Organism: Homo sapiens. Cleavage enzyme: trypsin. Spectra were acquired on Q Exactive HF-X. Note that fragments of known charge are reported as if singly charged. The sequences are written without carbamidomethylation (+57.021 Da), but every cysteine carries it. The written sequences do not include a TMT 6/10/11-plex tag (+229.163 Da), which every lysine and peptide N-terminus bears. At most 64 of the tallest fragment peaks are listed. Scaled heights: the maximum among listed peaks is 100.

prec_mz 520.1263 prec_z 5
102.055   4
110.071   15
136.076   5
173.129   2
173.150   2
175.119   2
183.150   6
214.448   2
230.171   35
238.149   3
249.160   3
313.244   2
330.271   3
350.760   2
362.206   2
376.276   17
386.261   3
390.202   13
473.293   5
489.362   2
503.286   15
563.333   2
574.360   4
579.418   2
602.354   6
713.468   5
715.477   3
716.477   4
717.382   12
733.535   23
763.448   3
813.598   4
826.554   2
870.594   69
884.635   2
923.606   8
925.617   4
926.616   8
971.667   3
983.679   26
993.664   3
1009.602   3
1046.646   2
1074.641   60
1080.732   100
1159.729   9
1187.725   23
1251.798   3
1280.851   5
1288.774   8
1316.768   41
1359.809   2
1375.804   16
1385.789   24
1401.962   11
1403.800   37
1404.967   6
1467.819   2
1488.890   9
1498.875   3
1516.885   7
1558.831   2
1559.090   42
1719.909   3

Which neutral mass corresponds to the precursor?
The value is 2595.595 Da, the product of (m/z − 1.00728) and 5.

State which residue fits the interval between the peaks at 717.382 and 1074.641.
Subtraction gives 357.259, which matches the residue mass of lysine (K) with a TMT 6/10/11-plex tag (357.258).

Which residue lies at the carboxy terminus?
K, lysine.

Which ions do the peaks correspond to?
376.276 → y1 +K
733.535 → y2 +K
870.594 → y3 +H
983.679 → y4 +L
1080.732 → y5 +P
1280.851 → y7 +SL
390.202 → b1 +C
503.286 → b2 +L
602.354 → b3 +V
717.382 → b4 +D
1074.641 → b5 +K
1187.725 → b6 +L
1316.768 → b7 +E
1403.800 → b8 +S
1516.885 → b9 +L
1385.789 → b8-H2O
1498.875 → b9-H2O
362.206 → a1
574.360 → a3
1046.646 → a5
1159.729 → a6
1288.774 → a7
1375.804 → a8
1488.890 → a9
473.293 → int(DK)
102.055 → immonium E
110.071 → immonium H
230.171 → tag ion

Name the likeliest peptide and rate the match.
CLVDKLESLPLHKK (99%)

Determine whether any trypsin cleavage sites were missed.
2: after K5 and K13.